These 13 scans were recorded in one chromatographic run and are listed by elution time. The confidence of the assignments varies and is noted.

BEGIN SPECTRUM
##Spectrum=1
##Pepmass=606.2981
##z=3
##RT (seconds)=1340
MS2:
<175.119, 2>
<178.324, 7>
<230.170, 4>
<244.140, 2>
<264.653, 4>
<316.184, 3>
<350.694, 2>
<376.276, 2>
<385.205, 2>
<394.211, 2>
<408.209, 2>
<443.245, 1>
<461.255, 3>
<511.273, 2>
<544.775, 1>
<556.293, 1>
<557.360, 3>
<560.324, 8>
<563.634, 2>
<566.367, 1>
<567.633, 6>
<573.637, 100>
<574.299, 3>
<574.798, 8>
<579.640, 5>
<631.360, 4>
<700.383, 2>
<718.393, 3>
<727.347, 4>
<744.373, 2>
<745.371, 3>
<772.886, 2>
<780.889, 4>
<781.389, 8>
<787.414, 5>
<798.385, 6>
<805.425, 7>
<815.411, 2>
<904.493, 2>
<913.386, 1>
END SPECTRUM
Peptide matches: {"[TMT6plex]-GSSVASSVASEQRS[Phospho]R": "highly likely, 85%", "[TMT6plex]-GSSVASSVAS[Phospho]EQRSR": "less likely, 10%"}
The peaks do not settle the modification site.
Calculated monoisotopic mass: 1815.8679 Da | Precursor error: +2.5 ppm | Backbone bonds with an ion: 7 of 14 | Taxon: Mus musculus
Annotation (first sequence):
y1+ 175.119
tag ion 230.170
y2-H3PO4+ 244.140
y4-H3PO4++ 264.653
y7-H3PO4++ 408.209
b3-H2O+ 443.245
b3+ 461.255
y10-H3PO4++ 544.775
b4+ 560.324
precursor-H3PO4+++ 573.637
b5+ 631.360
b6-H2O+ 700.383
b6+ 718.393
y6-H3PO4+ 744.373
b7-H2O+ 787.414
b7+ 805.425
y7-H3PO4+ 815.411
b8+ 904.493
y7+ 913.386

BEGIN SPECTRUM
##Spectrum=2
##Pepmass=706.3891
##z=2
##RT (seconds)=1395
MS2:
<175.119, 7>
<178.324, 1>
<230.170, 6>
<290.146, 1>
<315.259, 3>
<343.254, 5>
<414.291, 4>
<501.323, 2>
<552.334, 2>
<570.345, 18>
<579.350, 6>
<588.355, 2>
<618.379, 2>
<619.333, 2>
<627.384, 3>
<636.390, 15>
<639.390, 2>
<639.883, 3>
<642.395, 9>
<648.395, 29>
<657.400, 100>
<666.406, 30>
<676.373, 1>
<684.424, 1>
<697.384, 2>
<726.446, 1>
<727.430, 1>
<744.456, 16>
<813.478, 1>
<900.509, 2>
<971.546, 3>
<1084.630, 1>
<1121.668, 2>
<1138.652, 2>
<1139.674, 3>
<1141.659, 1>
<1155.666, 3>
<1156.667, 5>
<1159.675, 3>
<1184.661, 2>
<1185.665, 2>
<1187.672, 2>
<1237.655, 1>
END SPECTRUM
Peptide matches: {"[TMT6plex]-LASS[Phospho]PK[TMT6plex]DR": "almost certain, 99%"}
Calculated monoisotopic mass: 1410.7638 Da | Precursor error: -0.1 ppm | Backbone bonds with an ion: 6 of 7 | Taxon: Mus musculus
Annotation:
y1+ 175.119
tag ion 230.170
y2+ 290.146
a1+ 315.259
b1+ 343.254
b2+ 414.291
b3+ 501.323
b4-H3PO4+ 570.345
b7++ 619.333
precursor-H3PO4++ 657.400
precursor-H2O++ 697.384
y4-H2O+ 726.446
y4-NH3+ 727.430
y4+ 744.456
y5-H3PO4+ 813.478
y6-H3PO4+ 900.509
y7-H3PO4+ 971.546
b7-H3PO4+ 1139.674
b7+ 1237.655

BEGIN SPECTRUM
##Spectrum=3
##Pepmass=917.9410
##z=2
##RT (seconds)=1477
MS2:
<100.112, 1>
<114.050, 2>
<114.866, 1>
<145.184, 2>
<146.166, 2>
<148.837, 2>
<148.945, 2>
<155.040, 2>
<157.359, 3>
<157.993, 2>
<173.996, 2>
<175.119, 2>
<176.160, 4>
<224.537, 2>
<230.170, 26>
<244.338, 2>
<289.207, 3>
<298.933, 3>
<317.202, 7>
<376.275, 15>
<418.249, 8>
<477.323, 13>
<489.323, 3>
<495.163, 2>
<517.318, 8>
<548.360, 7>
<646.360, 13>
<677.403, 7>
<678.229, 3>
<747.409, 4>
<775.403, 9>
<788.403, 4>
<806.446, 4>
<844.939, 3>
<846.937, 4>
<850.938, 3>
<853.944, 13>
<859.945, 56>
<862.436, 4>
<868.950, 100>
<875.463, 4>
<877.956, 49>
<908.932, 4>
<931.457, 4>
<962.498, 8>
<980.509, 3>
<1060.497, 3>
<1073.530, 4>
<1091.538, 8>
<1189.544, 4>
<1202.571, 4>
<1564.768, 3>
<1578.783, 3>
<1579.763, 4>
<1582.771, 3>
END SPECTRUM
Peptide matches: {"[TMT6plex]-STVEESS[Phospho]EEATK[TMT6plex]": "almost certain, 98%"}
Calculated monoisotopic mass: 1833.8651 Da | Precursor error: +1.3 ppm | Backbone bonds with an ion: 11 of 11 | Taxon: Mus musculus
Annotation:
tag ion 230.170
a1+ 289.207
b1+ 317.202
y1+ 376.275
b2+ 418.249
y2+ 477.323
a3+ 489.323
b3+ 517.318
y3+ 548.360
b4+ 646.360
y4+ 677.403
a5+ 747.409
b5+ 775.403
y5+ 806.446
b6+ 862.436
precursor-H3PO4++ 868.950
y6-H3PO4+ 875.463
precursor-H2O++ 908.932
b7-H3PO4+ 931.457
y7-H3PO4+ 962.498
y8-H3PO4+ 1091.538
b9-H3PO4+ 1189.544

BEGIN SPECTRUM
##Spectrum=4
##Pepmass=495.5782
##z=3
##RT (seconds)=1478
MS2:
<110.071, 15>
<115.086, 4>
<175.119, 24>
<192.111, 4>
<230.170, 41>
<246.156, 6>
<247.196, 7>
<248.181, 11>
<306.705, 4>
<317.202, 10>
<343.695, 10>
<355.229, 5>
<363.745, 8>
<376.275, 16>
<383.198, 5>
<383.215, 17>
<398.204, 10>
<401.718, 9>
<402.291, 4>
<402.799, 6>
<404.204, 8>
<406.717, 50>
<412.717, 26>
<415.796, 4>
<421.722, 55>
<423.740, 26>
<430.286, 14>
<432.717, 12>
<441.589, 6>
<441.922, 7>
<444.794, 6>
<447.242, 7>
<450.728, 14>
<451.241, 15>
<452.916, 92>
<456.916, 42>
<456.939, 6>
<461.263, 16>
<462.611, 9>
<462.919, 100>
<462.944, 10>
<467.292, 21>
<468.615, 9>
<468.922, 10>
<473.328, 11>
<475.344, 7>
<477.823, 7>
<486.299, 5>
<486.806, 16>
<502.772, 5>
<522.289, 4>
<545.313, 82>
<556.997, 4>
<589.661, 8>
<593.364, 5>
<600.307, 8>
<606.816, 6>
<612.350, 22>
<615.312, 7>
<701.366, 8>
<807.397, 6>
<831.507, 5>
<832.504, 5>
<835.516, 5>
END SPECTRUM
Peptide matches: {"[TMT6plex]-SIDSS[Phospho]FRHAR": "more likely than not, 80%", "[TMT6plex]-SIDS[Phospho]SFRHAR": "less likely, 20%"}
The peaks do not settle the modification site.
Taxon: Mus musculus
Annotation (first sequence):
H immonium 110.071
y1+ 175.119
y3++ 192.111
tag ion 230.170
y2+ 246.156
b1+ 317.202
y5++ 343.695
y3+ 383.215
a2+ 402.291
y7-H3PO4++ 421.722
b2+ 430.286
precursor-H3PO4+++ 462.919
b7-H3PO4++ 502.772
y4-NH3+ 522.289
b3+ 545.313
b9-H3PO4++ 606.816
b5-H3PO4+ 701.366

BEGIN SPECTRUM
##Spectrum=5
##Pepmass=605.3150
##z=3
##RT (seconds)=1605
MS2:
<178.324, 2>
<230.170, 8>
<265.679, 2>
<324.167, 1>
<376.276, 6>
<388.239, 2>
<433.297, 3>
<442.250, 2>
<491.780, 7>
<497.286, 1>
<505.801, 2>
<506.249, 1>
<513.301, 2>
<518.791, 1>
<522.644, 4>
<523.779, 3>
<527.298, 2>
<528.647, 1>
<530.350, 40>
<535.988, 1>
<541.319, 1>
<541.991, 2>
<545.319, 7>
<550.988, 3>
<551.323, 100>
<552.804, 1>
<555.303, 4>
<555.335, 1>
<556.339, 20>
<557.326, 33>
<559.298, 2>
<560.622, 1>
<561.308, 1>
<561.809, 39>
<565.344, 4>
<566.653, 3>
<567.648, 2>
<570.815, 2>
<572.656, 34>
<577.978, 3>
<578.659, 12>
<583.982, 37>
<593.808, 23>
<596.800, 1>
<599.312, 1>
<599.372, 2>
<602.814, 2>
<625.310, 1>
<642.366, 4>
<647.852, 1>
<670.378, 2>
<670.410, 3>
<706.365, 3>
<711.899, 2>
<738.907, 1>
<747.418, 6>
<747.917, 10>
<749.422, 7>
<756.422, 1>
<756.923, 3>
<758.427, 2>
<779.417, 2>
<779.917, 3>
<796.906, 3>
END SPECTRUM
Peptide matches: {"[TMT6plex]-M[Oxidation]ELSPSRAS[Phospho]PGK[TMT6plex]": "almost certain, 99%"}
Calculated monoisotopic mass: 1812.9211 Da | Precursor error: +1.2 ppm | Backbone bonds with an ion: 7 of 11 | Taxon: Mus musculus
Annotation:
tag ion 230.170
y3++ 265.679
y1+ 376.276
y2+ 433.297
b2-CH4SO+ 442.250
y8-H3PO4++ 505.801
b2+ 506.249
b7++ 523.779
y3+ 530.350
b3-CH4SO+ 555.335
b8++ 559.298
precursor-H3PO4+++ 572.656
precursor-CH4SO+++ 583.982
b9-H3PO4++ 593.808
precursor-H2O+++ 599.312
y4-H3PO4+ 599.372
b4-CH4SO+ 642.366
y11-H3PO4++ 670.378
y5-H3PO4+ 670.410
b4+ 706.365

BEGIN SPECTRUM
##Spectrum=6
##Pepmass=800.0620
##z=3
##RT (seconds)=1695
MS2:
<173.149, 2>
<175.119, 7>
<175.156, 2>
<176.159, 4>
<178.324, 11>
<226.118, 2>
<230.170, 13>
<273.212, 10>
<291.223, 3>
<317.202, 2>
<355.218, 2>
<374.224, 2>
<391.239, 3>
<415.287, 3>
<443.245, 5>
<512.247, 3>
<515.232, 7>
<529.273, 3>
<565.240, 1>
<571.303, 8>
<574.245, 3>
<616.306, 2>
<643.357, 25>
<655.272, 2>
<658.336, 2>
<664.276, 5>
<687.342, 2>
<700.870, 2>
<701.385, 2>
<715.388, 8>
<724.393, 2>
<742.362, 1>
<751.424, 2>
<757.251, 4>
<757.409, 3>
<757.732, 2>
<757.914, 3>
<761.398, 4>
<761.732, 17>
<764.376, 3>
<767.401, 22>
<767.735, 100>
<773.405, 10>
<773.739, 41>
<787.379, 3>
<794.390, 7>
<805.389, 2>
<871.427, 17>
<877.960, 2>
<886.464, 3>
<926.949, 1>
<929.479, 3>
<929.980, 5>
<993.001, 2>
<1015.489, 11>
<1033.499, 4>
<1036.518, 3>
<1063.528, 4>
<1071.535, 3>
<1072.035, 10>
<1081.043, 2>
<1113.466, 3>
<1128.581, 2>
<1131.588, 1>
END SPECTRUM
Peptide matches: {"[TMT6plex]-SGS[Phospho]SQELDGK[TMT6plex]PSASPQER": "highly likely, 95%"}
Calculated monoisotopic mass: 2397.1579 Da | Precursor error: +2.6 ppm | Backbone bonds with an ion: 11 of 17 | Taxon: Mus musculus
Annotation:
y1+ 175.119
tag ion 230.170
b1+ 317.202
b2+ 374.224
b3-H3PO4+ 443.245
y4-NH3+ 512.247
y4+ 529.273
y5+ 616.306
y10++ 643.357
b5-H3PO4+ 658.336
y6+ 687.342
y11++ 700.870
b10-H3PO4++ 715.388
y12++ 757.409
y12++ 13C 757.914
b10++ 764.376
precursor-H3PO4+++ 767.401
b6-H3PO4+ 787.379
precursor-NH3+++ 794.390
y8+ 871.427
b14-H3PO4++ 886.464
b14-NH3++ 926.949
y15++ 929.479
y15++ 13C 929.980
b8-H3PO4+ 1015.489
b8+ 1113.466

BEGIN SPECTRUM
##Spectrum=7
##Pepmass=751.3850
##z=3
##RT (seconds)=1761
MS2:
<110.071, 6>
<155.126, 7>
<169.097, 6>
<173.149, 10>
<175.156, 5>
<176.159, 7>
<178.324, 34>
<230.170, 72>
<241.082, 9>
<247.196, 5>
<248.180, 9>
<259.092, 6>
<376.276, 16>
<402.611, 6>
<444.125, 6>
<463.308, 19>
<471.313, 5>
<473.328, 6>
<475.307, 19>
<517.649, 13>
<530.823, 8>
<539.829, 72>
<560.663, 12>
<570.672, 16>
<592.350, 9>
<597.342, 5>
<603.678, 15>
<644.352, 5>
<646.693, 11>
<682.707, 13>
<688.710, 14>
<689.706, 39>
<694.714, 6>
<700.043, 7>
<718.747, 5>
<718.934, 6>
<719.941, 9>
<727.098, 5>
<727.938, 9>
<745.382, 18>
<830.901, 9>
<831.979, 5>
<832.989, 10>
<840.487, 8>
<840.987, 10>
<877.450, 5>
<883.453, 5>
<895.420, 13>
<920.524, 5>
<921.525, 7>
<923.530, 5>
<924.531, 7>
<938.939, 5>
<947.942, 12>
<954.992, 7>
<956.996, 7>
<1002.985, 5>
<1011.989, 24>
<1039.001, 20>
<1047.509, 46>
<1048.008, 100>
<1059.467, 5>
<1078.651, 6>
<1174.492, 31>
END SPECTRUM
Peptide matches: {"[TMT6plex]-ET[Phospho]DS[Phospho]IPATVK[TMT6plex]ESK[TMT6plex]": "about even, 60%", "[TMT6plex]-ETDS[Phospho]IPAT[Phospho]VK[TMT6plex]ESK[TMT6plex]": "less likely, 20%", "[TMT6plex]-ET[Phospho]DSIPAT[Phospho]VK[TMT6plex]ESK[TMT6plex]": "less likely, 10%"}
The peaks do not settle the modification site.
Taxon: Mus musculus
Annotation (first sequence):
tag ion 230.170
y1+ 376.276
y2+ 463.308
y4++ 475.307
y3+ 592.350
precursor-H2O+++ 745.382
b10++ 830.901
b11++ 895.420
b12++ 938.939

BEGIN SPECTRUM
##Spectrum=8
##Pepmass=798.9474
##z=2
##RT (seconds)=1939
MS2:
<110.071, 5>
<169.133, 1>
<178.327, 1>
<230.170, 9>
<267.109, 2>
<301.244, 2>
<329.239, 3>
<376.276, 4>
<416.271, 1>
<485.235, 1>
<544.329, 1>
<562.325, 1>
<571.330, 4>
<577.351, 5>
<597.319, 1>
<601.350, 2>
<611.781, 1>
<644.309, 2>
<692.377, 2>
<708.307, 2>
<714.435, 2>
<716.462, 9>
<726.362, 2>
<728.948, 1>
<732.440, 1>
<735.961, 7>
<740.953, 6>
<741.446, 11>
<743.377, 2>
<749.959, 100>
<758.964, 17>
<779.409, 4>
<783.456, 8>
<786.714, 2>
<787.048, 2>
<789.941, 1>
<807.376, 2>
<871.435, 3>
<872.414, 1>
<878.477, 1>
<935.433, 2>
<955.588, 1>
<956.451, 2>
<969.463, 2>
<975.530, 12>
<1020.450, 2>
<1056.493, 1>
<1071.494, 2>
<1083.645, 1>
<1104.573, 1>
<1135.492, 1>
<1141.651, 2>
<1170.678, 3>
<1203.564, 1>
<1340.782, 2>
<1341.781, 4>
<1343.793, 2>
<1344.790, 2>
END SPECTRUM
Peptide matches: {"[TMT6plex]-VSGAGLS[Phospho]PSRK[TMT6plex]": "almost certain, 99%"}
Calculated monoisotopic mass: 1595.8802 Da | Precursor error: +0.0 ppm | Backbone bonds with an ion: 7 of 10 | Taxon: Mus musculus
Annotation:
tag ion 230.170
a1+ 301.244
b1+ 329.239
y1+ 376.276
b2+ 416.271
b4+ 544.329
b10-H3PO4++ 562.325
b5+ 601.350
b6+ 714.435
y4+ 716.462
precursor-H3PO4++ 749.959
b7-H3PO4+ 783.456
precursor-H2O++ 789.941
y7-H3PO4+ 955.588
y9-H3PO4+ 1083.645
y10-H3PO4+ 1170.678

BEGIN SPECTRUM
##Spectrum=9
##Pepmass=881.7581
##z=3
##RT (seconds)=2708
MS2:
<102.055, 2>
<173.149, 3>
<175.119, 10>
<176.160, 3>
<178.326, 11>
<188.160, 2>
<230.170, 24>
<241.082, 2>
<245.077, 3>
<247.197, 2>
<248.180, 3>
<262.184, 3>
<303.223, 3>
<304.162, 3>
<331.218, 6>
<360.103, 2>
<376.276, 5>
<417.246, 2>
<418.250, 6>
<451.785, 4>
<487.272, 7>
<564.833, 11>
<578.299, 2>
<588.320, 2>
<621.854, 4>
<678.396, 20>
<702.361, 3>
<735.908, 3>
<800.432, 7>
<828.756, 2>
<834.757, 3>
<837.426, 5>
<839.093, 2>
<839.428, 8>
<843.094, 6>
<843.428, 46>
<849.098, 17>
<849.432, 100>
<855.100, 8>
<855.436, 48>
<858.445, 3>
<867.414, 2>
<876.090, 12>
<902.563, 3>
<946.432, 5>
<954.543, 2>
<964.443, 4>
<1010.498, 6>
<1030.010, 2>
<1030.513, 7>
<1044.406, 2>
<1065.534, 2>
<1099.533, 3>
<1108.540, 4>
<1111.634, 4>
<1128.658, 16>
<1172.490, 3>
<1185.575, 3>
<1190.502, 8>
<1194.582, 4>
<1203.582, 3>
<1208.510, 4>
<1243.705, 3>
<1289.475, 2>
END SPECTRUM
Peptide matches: {"[TMT6plex]-TSS[Phospho]TNEDEDLNPEQK[TMT6plex]IER": "highly likely, 95%"}
Calculated monoisotopic mass: 2642.2478 Da | Precursor error: +1.8 ppm | Backbone bonds with an ion: 12 of 17 | Taxon: Mus musculus
Annotation:
E immonium 102.055
y1+ 175.119
tag ion 230.170
internal ED 245.077
a1+ 303.223
y2+ 304.162
b1+ 331.218
internal DED 360.103
y3+ 417.246
b2+ 418.250
y5++ 451.785
b3-H3PO4+ 487.272
y7++ 564.833
b4-H3PO4+ 588.320
y8++ 621.854
y9++ 678.396
b5-H3PO4+ 702.361
y10++ 735.908
y11++ 800.432
precursor-H3PO4+++ 849.098
y12-NH3++ 849.432
y5+ 902.563
b7-H3PO4+ 946.432
internal PEQK[TMT6plex]IE 954.543
y15++ 1030.010
b7+ 1044.406
y7-NH3+ 1111.634
y7+ 1128.658
b9-H3PO4+ 1190.502

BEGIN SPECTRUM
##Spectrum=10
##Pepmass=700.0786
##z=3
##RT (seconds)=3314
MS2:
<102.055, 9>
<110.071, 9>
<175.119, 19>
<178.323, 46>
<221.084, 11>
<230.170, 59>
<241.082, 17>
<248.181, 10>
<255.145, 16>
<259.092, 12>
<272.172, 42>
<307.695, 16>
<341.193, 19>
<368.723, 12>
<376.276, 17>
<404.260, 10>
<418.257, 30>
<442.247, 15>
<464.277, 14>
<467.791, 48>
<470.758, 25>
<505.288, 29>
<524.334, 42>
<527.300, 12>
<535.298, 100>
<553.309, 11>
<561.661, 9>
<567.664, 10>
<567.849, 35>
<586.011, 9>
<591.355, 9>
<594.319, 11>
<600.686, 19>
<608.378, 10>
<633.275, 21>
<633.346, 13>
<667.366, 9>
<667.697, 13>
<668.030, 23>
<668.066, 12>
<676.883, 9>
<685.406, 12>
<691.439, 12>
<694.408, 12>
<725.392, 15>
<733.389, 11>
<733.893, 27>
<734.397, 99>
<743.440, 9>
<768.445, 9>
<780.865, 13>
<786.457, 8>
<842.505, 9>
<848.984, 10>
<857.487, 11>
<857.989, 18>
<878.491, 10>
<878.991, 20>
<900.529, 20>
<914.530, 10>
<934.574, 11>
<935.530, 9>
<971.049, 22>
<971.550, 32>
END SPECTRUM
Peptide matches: {"[TMT6plex]-LSSPATLNSRVATVSLPR": "highly likely, 90%"}
Calculated monoisotopic mass: 2097.2109 Da | Precursor error: +1.5 ppm | Backbone bonds with an ion: 8 of 17 | Taxon: Sus scrofa
Annotation:
y1+ 175.119
tag ion 230.170
y2-NH3+ 255.145
y2+ 272.172
b5+ 685.406
precursor-NH3+++ 694.408
y7+ 743.440
b6-H2O+ 768.445
b6+ 786.457
y8+ 842.505
b15++ 857.487
b15++ 13C 857.989
y17++ 878.491
y17++ 13C 878.991

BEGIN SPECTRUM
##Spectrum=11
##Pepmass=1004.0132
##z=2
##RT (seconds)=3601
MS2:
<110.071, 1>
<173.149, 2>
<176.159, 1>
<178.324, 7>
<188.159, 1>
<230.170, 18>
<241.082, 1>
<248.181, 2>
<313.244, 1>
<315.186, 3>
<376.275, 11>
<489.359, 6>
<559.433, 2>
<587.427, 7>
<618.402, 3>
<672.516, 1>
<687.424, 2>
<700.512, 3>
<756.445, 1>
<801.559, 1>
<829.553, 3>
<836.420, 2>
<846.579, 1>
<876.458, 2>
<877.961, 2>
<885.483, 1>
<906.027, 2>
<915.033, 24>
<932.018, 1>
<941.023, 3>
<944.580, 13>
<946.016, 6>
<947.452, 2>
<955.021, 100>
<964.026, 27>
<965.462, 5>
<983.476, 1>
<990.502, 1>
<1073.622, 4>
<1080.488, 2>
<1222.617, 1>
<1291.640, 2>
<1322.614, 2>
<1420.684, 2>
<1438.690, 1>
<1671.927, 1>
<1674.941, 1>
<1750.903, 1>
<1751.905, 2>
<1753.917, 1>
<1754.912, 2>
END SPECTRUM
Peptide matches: {"[TMT6plex]-K[TMT6plex]LEDEC[Methylthio]S[Phospho]ELK[TMT6plex]": "almost certain, 99%"}
Calculated monoisotopic mass: 2006.0074 Da | Precursor error: +2.2 ppm | Backbone bonds with an ion: 9 of 9
Annotation:
tag ion 230.170
y1+ 376.275
y2+ 489.359
a1+ 559.433
b1+ 587.427
y3+ 618.402
a2+ 672.516
y4-H3PO4+ 687.424
b2+ 700.512
a3+ 801.559
b3+ 829.553
y5-H3PO4+ 836.420
b4+ 944.580
precursor-H3PO4++ 955.021
y6-H3PO4+ 965.462
b5+ 1073.622
y7-H3PO4+ 1080.488
b6+ 1222.617
b7-H3PO4+ 1291.640
y9-H3PO4+ 1322.614
b8-H3PO4+ 1420.684

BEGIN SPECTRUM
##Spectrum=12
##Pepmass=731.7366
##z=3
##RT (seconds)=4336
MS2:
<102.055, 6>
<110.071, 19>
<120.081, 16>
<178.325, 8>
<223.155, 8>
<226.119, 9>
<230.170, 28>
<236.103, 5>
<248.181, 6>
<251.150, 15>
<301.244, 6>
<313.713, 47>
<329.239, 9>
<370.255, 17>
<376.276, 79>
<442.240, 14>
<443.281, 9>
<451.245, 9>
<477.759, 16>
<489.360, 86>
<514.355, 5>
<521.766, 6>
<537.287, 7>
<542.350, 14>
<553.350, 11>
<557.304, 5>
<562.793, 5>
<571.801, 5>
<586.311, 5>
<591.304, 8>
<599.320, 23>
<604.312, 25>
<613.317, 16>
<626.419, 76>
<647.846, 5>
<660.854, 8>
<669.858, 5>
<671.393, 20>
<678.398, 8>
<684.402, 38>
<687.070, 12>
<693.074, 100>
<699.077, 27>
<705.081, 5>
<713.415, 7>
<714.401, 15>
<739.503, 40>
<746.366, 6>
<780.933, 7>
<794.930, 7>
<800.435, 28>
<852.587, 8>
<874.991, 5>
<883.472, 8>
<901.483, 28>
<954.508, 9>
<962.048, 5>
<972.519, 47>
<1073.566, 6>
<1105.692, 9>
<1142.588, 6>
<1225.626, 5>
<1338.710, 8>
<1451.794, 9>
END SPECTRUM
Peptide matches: {"[TMT6plex]-VNVEETATS[Phospho]TILHIK[TMT6plex]": "highly likely, 90%", "[TMT6plex]-VNVEETATST[Phospho]ILHIK[TMT6plex]": "less likely, 10%"}
The peaks do not settle the modification site.
Calculated monoisotopic mass: 2192.1859 Da | Precursor error: +0.9 ppm | Backbone bonds with an ion: 13 of 14 | Taxon: Mus musculus
Annotation (first sequence):
E immonium 102.055
H immonium 110.071
internal LH-CO 223.155
tag ion 230.170
internal LH 251.150
a1+ 301.244
y3++ 313.713
b1+ 329.239
y4++ 370.255
y1+ 376.276
b2+ 443.281
y2+ 489.360
a3+ 514.355
b3+ 542.350
y3+ 626.419
b4+ 671.393
precursor-H3PO4+++ 699.077
y4+ 739.503
b5+ 800.435
y5+ 852.587
b6-H2O+ 883.472
b6+ 901.483
b7-H2O+ 954.508
b7+ 972.519
b8+ 1073.566
b9-H3PO4+ 1142.588

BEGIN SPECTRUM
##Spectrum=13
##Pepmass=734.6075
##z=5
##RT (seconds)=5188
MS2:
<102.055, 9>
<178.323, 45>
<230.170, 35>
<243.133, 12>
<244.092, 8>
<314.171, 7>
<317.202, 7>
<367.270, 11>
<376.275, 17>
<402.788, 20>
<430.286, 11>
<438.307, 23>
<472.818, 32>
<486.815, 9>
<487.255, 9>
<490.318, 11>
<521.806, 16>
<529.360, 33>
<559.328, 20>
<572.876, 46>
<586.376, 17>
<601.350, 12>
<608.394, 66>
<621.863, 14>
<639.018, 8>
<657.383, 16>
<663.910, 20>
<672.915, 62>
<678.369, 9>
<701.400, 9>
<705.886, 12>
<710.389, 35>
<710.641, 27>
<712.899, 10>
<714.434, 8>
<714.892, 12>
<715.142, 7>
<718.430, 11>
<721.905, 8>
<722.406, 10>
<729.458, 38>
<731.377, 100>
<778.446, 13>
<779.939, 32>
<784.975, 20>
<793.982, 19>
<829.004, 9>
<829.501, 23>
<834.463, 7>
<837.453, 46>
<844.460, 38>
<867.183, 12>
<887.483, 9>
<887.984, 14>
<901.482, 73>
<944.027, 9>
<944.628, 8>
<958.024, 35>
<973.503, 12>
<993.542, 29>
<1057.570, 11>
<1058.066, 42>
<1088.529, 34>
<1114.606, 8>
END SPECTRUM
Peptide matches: {"[TMT6plex]-SLEGDLEDLK[TMT6plex]DQIAQLEASLS[Phospho]AAK[TMT6plex]K[TMT6plex]": "almost certain, 99%"}
Calculated monoisotopic mass: 3668.0097 Da | Precursor error: -2.3 ppm | Backbone bonds with an ion: 21 of 24 | Taxon: Mus musculus
Annotation:
E immonium 102.055
tag ion 230.170
internal LE 243.133
internal DQ 244.092
internal LEA 314.171
b1+ 317.202
y2++ 367.270
y1+ 376.275
y3++ 402.788
b2+ 430.286
y4++ 438.307
y5-H3PO4++ 472.818
y5++ 521.806
y6-H3PO4++ 529.360
b3+ 559.328
y7-H3PO4++ 572.876
internal DLK[TMT6plex] 586.376
internal K[TMT6plex]DQ 601.350
y8-H3PO4++ 608.394
y7++ 621.863
y8++ 657.383
y9-H3PO4++ 672.915
internal DLK[TMT6plex]D 701.400
y9-H2O++ 712.899
internal LK[TMT6plex]DQ 714.434
y9++ 721.905
y9++ 13C 722.406
y10-H3PO4++ 729.458
b5+ 731.377
y10++ 778.446
b10++ 779.939
y12-H3PO4++ 829.004
b11++ 837.453
b6+ 844.460
b12++ 901.482
y5-H3PO4+ 944.628
b13++ 958.024
b7+ 973.503
b14++ 993.542
b15++ 1057.570
b8+ 1088.529

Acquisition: Organism of origin: Mus musculus. Experimental condition: strain: C57BL/6J; material: quadriceps muscle; extract: TiO2 phosphopeptide enrichment (acetyl-lysine flow-through); sex: male; mixed groups: young, aged, aged + Corylin, pooled reference. The peptides result from digestion with trypsin. Recorded on Orbitrap Fusion Lumos.